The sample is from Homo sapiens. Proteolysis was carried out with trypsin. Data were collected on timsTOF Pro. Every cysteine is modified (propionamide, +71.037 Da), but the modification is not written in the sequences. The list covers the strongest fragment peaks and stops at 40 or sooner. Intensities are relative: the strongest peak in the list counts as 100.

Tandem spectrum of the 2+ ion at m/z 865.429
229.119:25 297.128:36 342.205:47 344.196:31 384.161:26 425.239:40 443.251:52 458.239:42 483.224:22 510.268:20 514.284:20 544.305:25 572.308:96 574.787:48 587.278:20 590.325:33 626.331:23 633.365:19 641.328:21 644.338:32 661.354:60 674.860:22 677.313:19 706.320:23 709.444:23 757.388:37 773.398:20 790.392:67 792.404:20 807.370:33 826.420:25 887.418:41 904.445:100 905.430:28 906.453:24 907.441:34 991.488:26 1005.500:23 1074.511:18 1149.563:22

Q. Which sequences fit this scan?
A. DILTFAENPFVVSMF (prob. 99%)

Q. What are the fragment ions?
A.
b8: 904.445
b5-H2O: 572.308
b7: 790.392
b6: 661.354
b4: 443.251
b3: 342.205
internal NPFV: 458.239
b8-NH3: 887.418
b4-H2O: 425.239
y2: 297.128
b5: 590.325
internal PFV: 344.196
y3: 384.161
b2: 229.119
y7: 826.420
y4: 483.224
a6: 633.365

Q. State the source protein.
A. Microtubule-associated serine/threonine-protein kinase 3 (MAST3, O60307), residues 417 to 431 (other genes whose proteins hold it: 1).

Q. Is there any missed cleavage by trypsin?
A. Zero missed sites.

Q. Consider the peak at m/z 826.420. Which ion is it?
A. m/z 826.420 represents y7, namely the last 7 residues (PFVVSMF), charge 1+.